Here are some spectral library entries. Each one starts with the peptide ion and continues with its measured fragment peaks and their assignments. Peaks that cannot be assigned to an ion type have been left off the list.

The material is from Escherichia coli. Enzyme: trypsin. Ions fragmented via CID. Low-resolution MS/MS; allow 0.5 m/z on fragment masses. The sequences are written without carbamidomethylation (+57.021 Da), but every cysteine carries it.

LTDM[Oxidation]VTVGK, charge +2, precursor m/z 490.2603
204.2 34 y2
215.1 84 b2
303.1 53 y3
404.1 63 y4
481.3 999 p-18(2+)
503.4 29 y5
558.4 94 b5-18
576.3 32 b5
659.2 39 b6-18
765.3 394 y7
766.4 97 y7 13C
776.4 43 b7
866.5 86 y8
Conf.: 0.99

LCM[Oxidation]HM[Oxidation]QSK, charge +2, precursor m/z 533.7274
274.1 147 b2
477.0 372 y7(2+)
509.2 202 y4
525.0 999 p-18(2+)
558.2 85 b4
646.3 162 y5
705.2 100 b5
793.4 305 y6
794.3 104 y6 13C
920.4 116 b7
Conf.: 0.99